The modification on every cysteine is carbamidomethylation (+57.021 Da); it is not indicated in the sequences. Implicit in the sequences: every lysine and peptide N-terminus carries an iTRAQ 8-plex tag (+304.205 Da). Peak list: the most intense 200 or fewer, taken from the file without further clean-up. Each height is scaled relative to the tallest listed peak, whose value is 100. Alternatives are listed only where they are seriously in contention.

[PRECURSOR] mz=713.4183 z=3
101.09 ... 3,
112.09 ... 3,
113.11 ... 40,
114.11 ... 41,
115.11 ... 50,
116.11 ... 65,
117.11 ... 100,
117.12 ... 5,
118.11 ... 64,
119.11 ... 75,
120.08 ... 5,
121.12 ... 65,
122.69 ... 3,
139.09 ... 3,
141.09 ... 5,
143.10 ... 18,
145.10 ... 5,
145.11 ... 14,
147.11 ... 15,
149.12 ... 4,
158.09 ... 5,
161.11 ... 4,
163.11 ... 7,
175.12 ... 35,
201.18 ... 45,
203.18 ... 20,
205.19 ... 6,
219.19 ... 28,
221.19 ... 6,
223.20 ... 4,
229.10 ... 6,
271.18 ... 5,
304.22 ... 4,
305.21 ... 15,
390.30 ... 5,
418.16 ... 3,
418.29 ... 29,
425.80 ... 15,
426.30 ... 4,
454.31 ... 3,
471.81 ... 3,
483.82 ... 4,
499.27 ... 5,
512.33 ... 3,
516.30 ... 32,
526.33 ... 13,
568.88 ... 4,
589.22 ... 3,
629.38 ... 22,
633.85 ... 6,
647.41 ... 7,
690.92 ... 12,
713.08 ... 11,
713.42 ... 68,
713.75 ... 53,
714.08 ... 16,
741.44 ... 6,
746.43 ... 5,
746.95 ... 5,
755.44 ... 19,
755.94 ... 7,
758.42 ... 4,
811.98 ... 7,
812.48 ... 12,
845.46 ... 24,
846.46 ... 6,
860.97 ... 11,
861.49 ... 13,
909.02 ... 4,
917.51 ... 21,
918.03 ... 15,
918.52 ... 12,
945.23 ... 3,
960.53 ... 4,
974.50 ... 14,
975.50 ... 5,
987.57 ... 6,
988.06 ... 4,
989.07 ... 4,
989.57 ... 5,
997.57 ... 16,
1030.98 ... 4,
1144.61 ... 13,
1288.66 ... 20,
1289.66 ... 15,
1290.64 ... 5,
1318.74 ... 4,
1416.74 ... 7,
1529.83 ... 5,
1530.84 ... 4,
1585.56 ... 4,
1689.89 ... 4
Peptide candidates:
1. LKGSGLESELPMLR | 99%
PTMs: only the fixed ones
Elemental formula: C80[13C]14H164N24[15N]2O27S
Monoisotopic mass: 2137.2390 Da
Precursor error: -2.8 ppm
Matched intensity: 74%
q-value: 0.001
Neutral mass: 2137.233 Da
Order taken from the database: P11-L13
Peaks accounted for: 117.11 = tag reporter; 119.11 = tag reporter; 713.42 = parent+++; 116.11 = tag reporter; 121.12 = tag reporter; 118.11 = tag reporter; 713.75 = parent+++ isotope; 115.11 = tag reporter; 114.11 = tag reporter; 113.11 = tag reporter; 175.12 = y1; 516.30 = y4; 418.29 = b1; 845.46 = y7; 629.38 = y5; 917.51 = b12-NH3++; 1288.66 = y12; 755.44 = b9++; 714.08 = parent+++ 2nd isotope; 305.21 = tag ion; 1289.66 = y12 isotope; 425.80 = b2++; 974.50 = y8; 526.33 = b5++; 1144.61 = y10; 812.48 = b10++ isotope; 690.92 = b8++; 860.97 = y13++; 647.41 = b7++; 755.94 = b9++ isotope; 811.98 = b10++; 229.10 = internal PM; 846.46 = y7 isotope; 271.18 = y2-NH3; 499.27 = y4-NH3; 746.43 = b9-H2O++; 158.09 = y1-NH3; 390.30 = a1; 117.12 = tag reporter; 975.50 = y8 isotope; 758.42 = y6; 112.09 = immonium R-NH3; 454.31 = b3++

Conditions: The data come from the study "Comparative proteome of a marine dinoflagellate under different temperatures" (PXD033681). Species sampled: Prorocentrum donghaiense. Recorded for this sample: material: cells; medium: K medium in filtered seawater (30 psu); itraq mix: 19, 22, 25 and 28 °C, two biological replicates each. The protease used was trypsin. Run on Q Exactive, fragmented with HCD.